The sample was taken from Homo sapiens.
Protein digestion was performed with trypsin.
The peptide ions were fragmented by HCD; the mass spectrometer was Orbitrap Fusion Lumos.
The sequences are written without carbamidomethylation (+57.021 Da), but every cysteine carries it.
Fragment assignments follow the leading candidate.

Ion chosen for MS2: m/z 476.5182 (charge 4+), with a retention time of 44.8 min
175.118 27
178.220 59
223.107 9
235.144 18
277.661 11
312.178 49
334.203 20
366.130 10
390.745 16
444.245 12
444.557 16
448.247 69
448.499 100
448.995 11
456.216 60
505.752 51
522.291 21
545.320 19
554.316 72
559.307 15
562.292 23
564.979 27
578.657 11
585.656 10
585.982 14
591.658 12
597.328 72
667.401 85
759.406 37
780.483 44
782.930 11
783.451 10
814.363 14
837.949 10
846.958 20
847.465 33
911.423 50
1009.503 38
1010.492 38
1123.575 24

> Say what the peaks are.
175.12 y1 +R, 312.18 y2 +H, 554.32 y3 +K[GG], 277.66 y3++, 667.40 y4 +L, 334.20 y4++, 780.48 y5 +L, 390.75 y5++, 782.93 y12++, 522.29 y12+++, 846.96 y13++ +Q, 564.98 y13+++, 597.33 y14+++ +P, 448.25 y14++++, 1123.58 b10, 562.29 b10++, 837.95 y13-H2O++, 448.50 y14++++ 13C, 847.47 y13++ 13C

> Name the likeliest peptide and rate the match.
IPQDRPTSEVLLK[GG]HR
Conf.: 99%